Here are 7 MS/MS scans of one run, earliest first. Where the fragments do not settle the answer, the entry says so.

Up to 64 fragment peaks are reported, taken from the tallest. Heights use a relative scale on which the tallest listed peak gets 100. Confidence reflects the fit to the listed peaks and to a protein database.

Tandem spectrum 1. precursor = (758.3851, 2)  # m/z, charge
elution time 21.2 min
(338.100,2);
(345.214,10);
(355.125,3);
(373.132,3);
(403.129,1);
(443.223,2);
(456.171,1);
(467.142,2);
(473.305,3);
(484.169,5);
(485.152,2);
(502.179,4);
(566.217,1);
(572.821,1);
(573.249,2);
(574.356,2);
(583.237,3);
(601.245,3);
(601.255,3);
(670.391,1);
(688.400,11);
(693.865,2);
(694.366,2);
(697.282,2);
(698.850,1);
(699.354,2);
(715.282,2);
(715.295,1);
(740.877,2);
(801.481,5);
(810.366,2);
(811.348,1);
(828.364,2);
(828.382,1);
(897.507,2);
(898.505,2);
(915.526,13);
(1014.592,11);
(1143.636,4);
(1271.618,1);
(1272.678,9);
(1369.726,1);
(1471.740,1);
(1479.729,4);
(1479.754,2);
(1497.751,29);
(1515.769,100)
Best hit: ENEEVNINTKPTK
Match confidence: 0.99
Close rivals: none
Marked peaks:
| m/z | ion |
|---|---|
| 345.214 | y(3) |
| 355.125 | b(3)-H2O |
| 373.132 | b(3) |
| 443.223 | internal NINT |
| 473.305 | y(4) |
| 484.169 | b(4)-H2O |
| 485.152 | b(4)-NH3 |
| 502.179 | b(4) |
| 573.249 | a(5) |
| 574.356 | y(5) |
| 583.237 | b(5)-H2O |
| 601.245 | b(5) |
| 670.391 | y(6)-H2O |
| 688.400 | y(6) |
| 693.865 | y(12)++ |
| 694.366 | y(12)++ isotope |
| 697.282 | b(6)-H2O |
| 715.295 | b(6) |
| 801.481 | y(7) |
| 810.366 | b(7)-H2O |
| 811.348 | b(7)-NH3 |
| 828.382 | b(7) |
| 897.507 | y(8)-H2O |
| 898.505 | y(8)-NH3 |
| 915.526 | y(8) |
| 1014.592 | y(9) |
| 1143.636 | y(10) |
| 1272.678 | y(11) |
| 1515.769 | p |

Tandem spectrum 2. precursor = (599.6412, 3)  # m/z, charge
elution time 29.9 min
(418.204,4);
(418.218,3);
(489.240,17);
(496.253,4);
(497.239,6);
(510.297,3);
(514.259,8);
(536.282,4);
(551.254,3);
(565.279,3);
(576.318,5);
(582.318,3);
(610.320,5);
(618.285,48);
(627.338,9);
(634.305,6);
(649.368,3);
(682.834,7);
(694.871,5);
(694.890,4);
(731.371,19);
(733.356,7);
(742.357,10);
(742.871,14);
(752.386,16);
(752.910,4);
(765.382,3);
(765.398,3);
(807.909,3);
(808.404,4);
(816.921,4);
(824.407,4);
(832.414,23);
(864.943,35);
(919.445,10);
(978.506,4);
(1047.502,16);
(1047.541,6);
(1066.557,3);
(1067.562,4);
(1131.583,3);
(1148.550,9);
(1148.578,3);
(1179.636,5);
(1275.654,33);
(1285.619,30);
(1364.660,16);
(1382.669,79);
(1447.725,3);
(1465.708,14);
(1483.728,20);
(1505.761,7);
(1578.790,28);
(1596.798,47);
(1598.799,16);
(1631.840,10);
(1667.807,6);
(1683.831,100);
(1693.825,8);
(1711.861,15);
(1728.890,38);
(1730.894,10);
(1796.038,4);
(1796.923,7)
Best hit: ISLTPHTGASTLEAQDR
Match confidence: 0.99
Close rivals: none
Marked peaks:
| m/z | ion |
|---|---|
| 418.204 | y(3) |
| 489.240 | y(4) |
| 551.254 | internal PHTGAS |
| 618.285 | y(5) |
| 634.305 | y(12)-H2O++ |
| 649.368 | b(6) |
| 682.834 | y(13)-H2O++ |
| 731.371 | y(6) |
| 733.356 | y(14)-H2O++ |
| 742.357 | y(14)++ |
| 832.414 | y(7) |
| 919.445 | y(8) |
| 1047.502 | y(10) |
| 1066.557 | b(11) |
| 1067.562 | b(11) isotope |
| 1148.550 | y(11) |
| 1179.636 | b(12) |
| 1285.619 | y(12) |
| 1364.660 | y(13)-H2O |
| 1382.669 | y(13) |
| 1465.708 | y(14)-H2O |
| 1483.728 | y(14) |
| 1578.790 | y(15)-H2O |
| 1596.798 | y(15) |
| 1683.831 | y(16) |
| 1796.923 | p |

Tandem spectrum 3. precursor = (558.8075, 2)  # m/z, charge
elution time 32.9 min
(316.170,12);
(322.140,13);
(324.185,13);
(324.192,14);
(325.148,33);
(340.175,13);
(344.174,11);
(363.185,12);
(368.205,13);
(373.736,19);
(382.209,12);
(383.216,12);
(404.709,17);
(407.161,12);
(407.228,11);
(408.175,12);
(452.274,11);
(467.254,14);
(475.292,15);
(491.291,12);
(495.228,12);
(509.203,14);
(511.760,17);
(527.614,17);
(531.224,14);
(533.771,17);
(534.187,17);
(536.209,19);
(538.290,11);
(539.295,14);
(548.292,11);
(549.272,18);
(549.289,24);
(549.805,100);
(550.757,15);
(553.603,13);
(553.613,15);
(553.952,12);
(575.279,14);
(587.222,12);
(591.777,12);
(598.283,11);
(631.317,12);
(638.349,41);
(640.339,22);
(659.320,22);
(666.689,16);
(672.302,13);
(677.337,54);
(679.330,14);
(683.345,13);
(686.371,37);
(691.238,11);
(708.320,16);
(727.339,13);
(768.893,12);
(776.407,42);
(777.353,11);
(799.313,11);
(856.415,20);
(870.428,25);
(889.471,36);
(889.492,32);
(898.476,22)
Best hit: QVLVENVMGK
Match confidence: 0.90
Close rivals: none
Marked peaks:
| m/z | ion |
|---|---|
| 324.192 | b(3)-NH3 |
| 548.292 | y(5) |
| 549.805 | p-H2O++ |
| 659.320 | y(6)-H2O |
| 677.337 | y(6) |
| 776.407 | y(7) |
| 889.471 | y(8) |

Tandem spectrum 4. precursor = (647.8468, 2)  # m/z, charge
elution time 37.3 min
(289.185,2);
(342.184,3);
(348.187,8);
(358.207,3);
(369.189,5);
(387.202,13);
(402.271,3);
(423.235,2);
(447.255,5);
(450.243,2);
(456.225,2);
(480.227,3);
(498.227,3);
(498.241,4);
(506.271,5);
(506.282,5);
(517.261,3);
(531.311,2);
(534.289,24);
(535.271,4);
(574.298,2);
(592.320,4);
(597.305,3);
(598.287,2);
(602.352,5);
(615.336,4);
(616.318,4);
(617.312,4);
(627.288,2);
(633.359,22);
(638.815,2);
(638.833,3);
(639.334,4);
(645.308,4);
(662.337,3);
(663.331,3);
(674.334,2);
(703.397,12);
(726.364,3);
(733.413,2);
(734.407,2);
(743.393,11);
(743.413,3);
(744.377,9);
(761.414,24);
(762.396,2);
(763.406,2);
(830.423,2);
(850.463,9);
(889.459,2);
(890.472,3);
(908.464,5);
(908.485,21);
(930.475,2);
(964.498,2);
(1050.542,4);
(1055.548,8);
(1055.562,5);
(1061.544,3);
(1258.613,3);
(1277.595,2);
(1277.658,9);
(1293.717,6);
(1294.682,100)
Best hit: (pyro)-QKFFQVSVNSK
Match confidence: 0.99
Close rivals: none
Marked peaks:
| m/z | ion |
|---|---|
| 348.187 | y(3) |
| 369.189 | b(3)-H2O |
| 387.202 | b(3) |
| 447.255 | y(4) |
| 517.261 | y(5)-NH3 |
| 534.289 | y(5) |
| 592.320 | y(10)++ |
| 615.336 | y(6)-H2O |
| 616.318 | y(6)-NH3 |
| 633.359 | y(6) |
| 638.833 | p-H2O++ |
| 639.334 | p-NH3++ |
| 645.308 | b(5)-NH3 |
| 662.337 | b(5) |
| 743.393 | b(6)-H2O |
| 743.413 | y(7)-H2O |
| 744.377 | b(6)-NH3 |
| 761.414 | y(7) |
| 830.423 | b(7)-H2O |
| 890.472 | y(8)-H2O |
| 908.485 | y(8) |
| 930.475 | b(8)-NH3 |
| 1055.548 | y(9) |
| 1061.544 | b(9) |
| 1294.682 | p |
Apparently also in the isolation window: ENSNFTAELAAK [z=2] - y(3) 289.185, y(4) 402.271, y(5) 531.311, y(6) 602.352, y(7) 703.397, y(8) 850.463

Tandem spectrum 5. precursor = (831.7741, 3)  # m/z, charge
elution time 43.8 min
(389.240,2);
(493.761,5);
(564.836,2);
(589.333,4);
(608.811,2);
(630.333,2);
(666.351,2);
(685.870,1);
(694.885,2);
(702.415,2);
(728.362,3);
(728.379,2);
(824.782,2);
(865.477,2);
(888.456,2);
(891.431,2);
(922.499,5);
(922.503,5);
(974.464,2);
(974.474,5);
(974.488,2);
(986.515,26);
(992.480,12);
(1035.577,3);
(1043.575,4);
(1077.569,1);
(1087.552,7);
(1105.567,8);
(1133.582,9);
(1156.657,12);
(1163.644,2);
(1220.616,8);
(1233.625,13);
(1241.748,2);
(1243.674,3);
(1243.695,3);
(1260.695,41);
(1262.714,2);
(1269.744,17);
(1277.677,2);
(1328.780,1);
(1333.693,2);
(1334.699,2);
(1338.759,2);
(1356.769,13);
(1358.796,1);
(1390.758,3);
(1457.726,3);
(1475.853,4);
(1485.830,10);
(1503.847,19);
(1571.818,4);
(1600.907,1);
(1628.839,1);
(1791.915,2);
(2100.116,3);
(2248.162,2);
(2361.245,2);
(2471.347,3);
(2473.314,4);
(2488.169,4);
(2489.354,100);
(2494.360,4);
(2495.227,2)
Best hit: RLNTNEYTLQPQLGYISLNQK
Match confidence: 0.99
Close rivals: none
Marked peaks:
| m/z | ion |
|---|---|
| 589.333 | y(5) |
| 685.870 | y(12)-H2O++ |
| 694.885 | y(12)++ |
| 702.415 | y(6) |
| 728.362 | b(6) |
| 865.477 | y(7) |
| 891.431 | b(7) |
| 922.499 | y(8) |
| 974.474 | b(8)-H2O |
| 992.480 | b(8) |
| 1035.577 | y(9) |
| 1077.569 | a(9) |
| 1087.552 | b(9)-H2O |
| 1105.567 | b(9) |
| 1163.644 | y(10) |
| 1233.625 | b(10) |
| 1243.674 | y(11)-NH3 |
| 1260.695 | y(11) |
| 1571.818 | b(13) |
| 1628.839 | b(14) |
| 1791.915 | b(15) |
Apparently also in the isolation window: KLAASEKSEVIISFPNSEGILEK [z=3] - y(3) 389.240, y(9) 986.515, b(10) 1043.575, y(10) 1133.582, b(11) 1156.657, y(11) 1220.616, b(12) 1269.744, y(12) 1333.693, b(13) 1356.769, b(14) 1503.847, y(21) 2248.162, y(22) 2361.245

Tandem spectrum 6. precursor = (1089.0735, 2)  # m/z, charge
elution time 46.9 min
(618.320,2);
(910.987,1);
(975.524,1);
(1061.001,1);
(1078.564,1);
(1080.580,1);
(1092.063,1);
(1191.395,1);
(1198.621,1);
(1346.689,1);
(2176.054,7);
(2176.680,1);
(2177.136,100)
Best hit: NDKLFTLFGGEHSVSIGSIR
Match confidence: 0.60
Close rivals: none
Marked peaks:
| m/z | ion |
|---|---|
| 618.320 | b(5) |
| 1198.621 | y(12) |
| 2177.136 | p |

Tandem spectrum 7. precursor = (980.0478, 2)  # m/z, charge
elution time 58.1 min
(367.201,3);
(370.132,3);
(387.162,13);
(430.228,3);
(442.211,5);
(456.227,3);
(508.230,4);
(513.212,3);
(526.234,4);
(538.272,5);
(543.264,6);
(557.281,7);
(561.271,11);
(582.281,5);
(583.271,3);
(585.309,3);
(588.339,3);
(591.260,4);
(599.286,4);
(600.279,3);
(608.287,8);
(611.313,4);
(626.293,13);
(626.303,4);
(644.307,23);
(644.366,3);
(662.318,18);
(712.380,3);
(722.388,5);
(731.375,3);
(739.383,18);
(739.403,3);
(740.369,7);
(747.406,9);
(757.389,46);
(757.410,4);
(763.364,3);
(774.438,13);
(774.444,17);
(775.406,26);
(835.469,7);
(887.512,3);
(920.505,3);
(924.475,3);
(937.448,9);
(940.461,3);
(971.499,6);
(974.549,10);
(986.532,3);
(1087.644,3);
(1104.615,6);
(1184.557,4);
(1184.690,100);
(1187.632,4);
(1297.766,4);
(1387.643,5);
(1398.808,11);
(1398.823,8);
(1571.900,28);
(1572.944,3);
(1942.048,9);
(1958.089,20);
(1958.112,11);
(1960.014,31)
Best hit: GMATSITIPISIPSTLTGAK
Match confidence: 0.90
Close rivals: none
Marked peaks:
| m/z | ion |
|---|---|
| 543.264 | b(6)-H2O |
| 561.271 | b(6) |
| 644.307 | b(7)-H2O |
| 662.318 | b(7) |
| 747.406 | a(8) |
| 757.389 | b(8)-H2O |
| 757.410 | y(8)-NH3 |
| 774.438 | y(8) |
| 775.406 | b(8) |
| 887.512 | y(9) |
| 974.549 | y(10) |
| 1087.644 | y(11) |
| 1184.690 | y(12) |
| 1297.766 | y(13) |
| 1398.823 | y(14) |

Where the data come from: In terms of species, the sample is from Chryseobacterium nematophagum. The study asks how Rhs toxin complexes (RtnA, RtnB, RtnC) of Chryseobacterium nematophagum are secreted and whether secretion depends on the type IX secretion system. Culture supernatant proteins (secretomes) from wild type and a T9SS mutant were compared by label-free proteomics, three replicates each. Sample details: material: culture supernatant (secreted proteins); genotype: wild type; time: overnight culture; extract: TCA precipitation. The proteins had been digested by trypsin. MS/MS acquired on timsTOF HT.